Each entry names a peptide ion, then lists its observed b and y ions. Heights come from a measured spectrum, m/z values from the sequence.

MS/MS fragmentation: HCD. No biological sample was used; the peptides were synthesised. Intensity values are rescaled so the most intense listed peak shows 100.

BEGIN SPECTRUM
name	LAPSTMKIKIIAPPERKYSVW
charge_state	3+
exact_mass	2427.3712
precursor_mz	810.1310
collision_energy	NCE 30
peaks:
[185.128,38] = b2|[205.097,24] = y1|[485.791,9] = b9++|[542.333,55] = b10++|[581.306,84] = y9++|[616.825,15] = y10++|[850.498,13] = y14++|[914.546,9] = y15++
[1030.590,8] = y17++|[1064.552,24] = y8|[1074.106,15] = y18++|[1083.659,31] = b10|[1122.632,79] = y19++|[1161.605,100] = y9|[1232.642,29] = y10|[1267.781,10] = b12
[1345.726,10] = y11
END SPECTRUM

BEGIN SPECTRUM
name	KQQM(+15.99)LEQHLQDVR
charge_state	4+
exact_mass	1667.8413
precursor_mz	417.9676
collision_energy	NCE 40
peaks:
[175.119,48] = y1|[193.113,2] = b3++|[195.111,5] = y3++|[257.161,11] = b2|[266.631,2] = b4++|[274.187,100] = y2|[323.173,2] = b5++|[384.212,8] = y6++
[385.219,20] = b3|[389.214,10] = y3|[517.273,23] = y4|[532.255,2] = b4|[630.357,24] = y5|[767.416,8] = y6|[895.474,2] = y7
END SPECTRUM

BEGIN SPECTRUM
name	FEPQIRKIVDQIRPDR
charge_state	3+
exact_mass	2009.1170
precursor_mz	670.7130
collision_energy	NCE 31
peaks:
[175.119,72] = y1|[277.118,17] = b2|[328.696,3] = y5++|[387.199,10] = y3|[392.725,100] = y6++|[450.238,3] = y7++|[499.773,3] = y8++|[506.801,1] = b8++
[556.315,4] = y9++|[613.848,2] = b10++|[620.362,6] = y10++|[656.384,3] = y5|[698.413,1] = y11++|[771.415,1] = b6|[784.442,2] = y6|[812.470,3] = b13++
[867.510,6] = y14++|[899.510,1] = b7|[918.510,38] = b15++|[1111.622,4] = y9|[1226.689,17] = b10
END SPECTRUM

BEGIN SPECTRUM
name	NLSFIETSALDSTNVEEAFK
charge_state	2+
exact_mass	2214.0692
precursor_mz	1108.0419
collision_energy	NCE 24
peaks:
[147.113,11] = y1|[228.134,49] = b2|[294.181,18] = y2|[315.166,15] = b3|[365.218,19] = y3|[462.235,28] = b4|[494.261,19] = y4|[575.319,35] = b5
[623.304,34] = y5|[704.361,31] = b6|[722.372,10] = y6|[805.409,24] = b7|[836.415,20] = y7|[892.441,9] = b8|[937.463,22] = y8|[950.962,6] = y17++
[963.478,17] = b9|[994.478,9] = y18++|[1024.495,51] = y9|[1076.562,20] = b10|[1139.521,100] = y10|[1191.589,10] = b11|[1252.606,86] = y11|[1323.643,67] = y12
[1410.675,71] = y13|[1493.712,8] = b14|[1511.722,70] = y14|[1640.765,81] = y15|[1753.849,32] = y16|[1900.917,8] = y17
END SPECTRUM

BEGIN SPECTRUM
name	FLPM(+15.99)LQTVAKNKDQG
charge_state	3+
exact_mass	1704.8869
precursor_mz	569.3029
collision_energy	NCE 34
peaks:
[204.098,17] = y2|[261.160,42] = b2|[319.125,7] = y3|[345.182,5] = y6++|[380.701,10] = y7++|[430.235,3] = y8++|[447.220,19] = y4|[480.759,3] = y9++
[544.788,10] = y10++|[561.263,36] = y5|[601.330,30] = y11++|[630.344,8] = b11++|[674.848,29] = y12++|[689.358,33] = y6|[723.375,100] = y13++|[760.395,60] = y7
[859.463,18] = y8|[960.511,25] = y9|[1088.569,11] = y10|[1201.654,22] = y11|[1348.689,2] = y12
END SPECTRUM

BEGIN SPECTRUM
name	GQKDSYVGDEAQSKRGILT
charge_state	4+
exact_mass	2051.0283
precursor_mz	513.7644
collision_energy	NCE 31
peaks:
[120.066,3] = y1|[186.087,2] = b2|[233.150,2] = y2|[258.624,1] = b5++|[314.182,1] = b3|[340.156,2] = b6++|[387.745,1] = y7++|[389.690,1] = b7++
[429.209,2] = b4|[451.775,1] = y8++|[458.584,2] = y13+++|[487.293,7] = y9++|[516.241,4] = b5|[551.814,13] = y10++|[559.356,1] = y5|[609.328,10] = y11++
[622.990,3] = y17+++|[637.839,100] = y12++|[679.305,26] = b6|[687.373,17] = y13++|[768.904,1] = y14++|[774.483,3] = y7|[778.373,1] = b7|[812.420,1] = y15++
[869.934,1] = y16++|[902.542,2] = y8|[973.579,1] = y9
END SPECTRUM

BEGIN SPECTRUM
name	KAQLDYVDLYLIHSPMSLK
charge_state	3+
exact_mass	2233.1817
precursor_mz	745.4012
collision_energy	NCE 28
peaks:
[110.071,16] = H immonium|[147.113,19] = y1|[200.139,7] = b2|[260.197,7] = y2|[328.198,7] = b3|[347.229,7] = y3|[400.210,40] = y7++|[441.282,8] = b4
[456.752,20] = y8++|[467.237,8] = b8++|[513.294,15] = y9++|[523.779,15] = b9++|[556.309,12] = b5|[575.322,34] = y5|[594.826,12] = y10++|[605.311,20] = b10++
[651.368,33] = y11++|[661.853,13] = b11++|[662.354,73] = y6|[708.881,8] = y12++|[718.395,2] = b12++|[719.372,10] = b6|[758.416,7] = y13++|[786.925,24] = b13++
[799.413,100] = y7|[818.441,8] = b7|[830.441,17] = b14++|[839.947,10] = y14++|[878.967,30] = b15++|[897.461,13] = y15++|[912.497,49] = y8|[933.468,48] = b8
[944.487,9] = b16++|[954.003,13] = y16++|[988.003,10] = b17++|[1018.032,15] = y17++|[1025.581,26] = y9|[1044.545,13] = b18++|[1046.552,41] = b9|[1053.551,27] = y18++
[1188.645,13] = y10|[1209.615,36] = b10|[1322.699,23] = b11|[1416.755,2] = y12|[1435.783,13] = b12
END SPECTRUM

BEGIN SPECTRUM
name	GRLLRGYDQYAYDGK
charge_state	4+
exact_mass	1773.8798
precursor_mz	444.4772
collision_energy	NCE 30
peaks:
[147.113,12] = y1|[204.134,29] = y2|[214.130,1] = b2|[241.616,3] = y4++|[277.134,1] = y5++|[298.703,2] = b5++|[311.175,1] = b8+++|[319.161,20] = y3
[358.666,1] = y6++|[408.746,5] = b7++|[440.298,1] = b4|[466.259,100] = b8++|[482.225,33] = y4|[530.288,91] = b9++|[553.262,28] = y5|[611.820,19] = b10++
[647.339,4] = b11++|[716.325,3] = y6
END SPECTRUM

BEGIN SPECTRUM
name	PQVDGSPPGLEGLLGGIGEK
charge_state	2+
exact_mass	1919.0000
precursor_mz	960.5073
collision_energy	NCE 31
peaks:
[147.113,14] = y1|[226.119,85] = b2|[325.187,30] = b3|[333.177,14] = y3|[440.214,27] = b4|[503.282,7] = y5|[560.304,26] = y6|[584.267,31] = b6
[668.877,28] = y14++|[673.388,19] = y7|[843.493,16] = y9|[948.479,6] = b10|[972.536,11] = y10|[1085.620,6] = y11|[1142.642,12] = y12|[1239.694,29] = y13
[1336.747,100] = y14|[1480.801,15] = y16|[1595.828,7] = y17|[1694.896,12] = y18
END SPECTRUM

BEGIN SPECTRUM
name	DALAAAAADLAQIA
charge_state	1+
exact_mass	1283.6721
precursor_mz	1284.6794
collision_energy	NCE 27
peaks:
[300.155,10] = b3|[371.193,19] = b4|[442.230,46] = b5|[513.267,88] = b6|[584.304,93] = b7|[655.341,68] = b8|[770.368,100] = b9|[883.452,78] = b10
[954.489,49] = b11|[1082.548,15] = b12|[1195.632,17] = b13
END SPECTRUM

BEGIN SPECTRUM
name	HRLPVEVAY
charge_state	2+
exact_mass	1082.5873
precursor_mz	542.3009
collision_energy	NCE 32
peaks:
[182.081,39] = y1|[252.656,4] = b4++|[253.118,28] = y2|[294.167,6] = b2|[302.190,13] = b5++|[352.187,1] = y3|[366.711,100] = b6++|[407.251,7] = b3
[416.245,74] = b7++|[451.764,19] = b8++|[481.229,1] = y4|[504.304,1] = b4|[603.373,10] = b5|[677.350,1] = y6|[732.415,91] = b6|[831.484,28] = b7
[902.521,16] = b8|[946.536,1] = y8
END SPECTRUM

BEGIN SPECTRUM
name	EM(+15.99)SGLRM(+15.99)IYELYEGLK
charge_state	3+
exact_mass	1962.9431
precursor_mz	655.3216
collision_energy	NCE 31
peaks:
[147.113,24] = y1|[260.197,5] = y2|[277.085,5] = b2|[317.218,36] = y3|[446.261,24] = y4|[609.324,61] = y5|[715.871,17] = y11++|[722.408,75] = y6
[772.413,6] = y12++|[800.924,29] = y13++|[844.440,95] = y14++|[851.451,100] = y7|[1014.514,65] = y8
END SPECTRUM

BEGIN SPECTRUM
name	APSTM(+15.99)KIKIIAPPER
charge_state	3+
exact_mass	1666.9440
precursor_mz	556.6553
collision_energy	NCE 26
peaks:
[169.097,17] = b2|[175.119,10] = y1|[249.637,26] = y4++|[256.129,5] = b3|[285.156,4] = y5++|[304.162,1] = y2|[341.698,4] = y6++|[357.177,2] = b4
[373.199,1] = b7++|[398.240,5] = y7++|[401.214,6] = y3|[437.247,20] = b8++|[462.287,10] = y8++|[493.789,48] = b9++|[498.267,100] = y4|[504.212,2] = b5
[518.829,4] = y9++|[550.331,74] = b10++|[569.304,85] = y5|[582.877,2] = y10++|[585.849,66] = b11++|[632.307,3] = b6|[634.376,2] = b12++|[656.394,5] = y11++
[682.388,46] = y6|[706.918,10] = y12++|[745.391,8] = b7|[747.423,4] = b14++|[750.434,56] = y13++|[795.472,17] = y7|[798.961,13] = y14++|[873.486,7] = b8
[923.567,2] = y8|[986.570,4] = b9|[1036.651,1] = y9|[1099.654,1] = b10|[1170.692,3] = b11
END SPECTRUM

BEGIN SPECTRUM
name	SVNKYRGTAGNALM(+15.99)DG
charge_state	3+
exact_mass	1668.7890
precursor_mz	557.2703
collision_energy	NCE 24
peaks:
[187.108,28] = b2|[191.066,91] = y2|[301.151,16] = b3|[338.102,70] = y3|[451.186,3] = y4|[517.773,10] = b10++|[574.794,38] = b11++|[610.313,100] = b12++
[666.855,72] = b13++|[740.372,20] = b14++|[1034.538,4] = b10
END SPECTRUM